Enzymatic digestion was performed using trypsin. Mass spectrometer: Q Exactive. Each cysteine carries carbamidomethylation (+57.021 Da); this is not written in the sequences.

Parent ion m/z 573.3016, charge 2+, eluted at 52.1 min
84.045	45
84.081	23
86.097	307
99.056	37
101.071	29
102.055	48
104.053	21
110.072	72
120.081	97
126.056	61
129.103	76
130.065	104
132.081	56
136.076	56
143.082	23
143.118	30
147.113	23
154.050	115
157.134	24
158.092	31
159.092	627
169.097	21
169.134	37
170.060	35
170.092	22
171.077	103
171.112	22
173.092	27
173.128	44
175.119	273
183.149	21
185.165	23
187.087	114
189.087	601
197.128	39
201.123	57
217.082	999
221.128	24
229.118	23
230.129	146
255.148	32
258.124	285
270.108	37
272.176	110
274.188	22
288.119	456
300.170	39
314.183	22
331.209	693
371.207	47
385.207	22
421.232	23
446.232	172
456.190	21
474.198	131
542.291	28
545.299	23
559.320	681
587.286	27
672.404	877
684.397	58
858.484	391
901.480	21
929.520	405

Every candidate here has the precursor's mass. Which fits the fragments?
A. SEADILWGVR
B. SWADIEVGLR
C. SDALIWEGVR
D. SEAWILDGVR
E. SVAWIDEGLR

SEAWILDGVR, choice D. Matches (b and y ions) = 7 for A, 1 for B, 3 for C, 12 for D and 1 for E.

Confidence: 0.99
Peak assignments: b2 at 217.08, y6 at 672.40, y3 at 331.21, y5 at 559.32, imm W at 159.09, a2 at 189.09, b3 at 288.12, y8 at 929.52, y7 at 858.48, imm L/I at 86.10, internal-AW at 258.12, y1 at 175.12, y4 at 446.23, internal-AW-CO at 230.13, b4 at 474.20, internal-WI-CO at 272.18, internal-LD-CO at 201.12, imm E at 102.06, internal-AWI at 371.21, imm E-H2O at 84.05, internal-WI at 300.17, b3-H2O at 270.11, y1-NH3 at 158.09, y5-NH3 at 542.29, b5 at 587.29, internal-LD at 229.12, y7-NH3²⁺ at 421.23, y3-NH3 at 314.18, y2 at 274.19, internal-LDGV at 385.21, b4-H2O at 456.19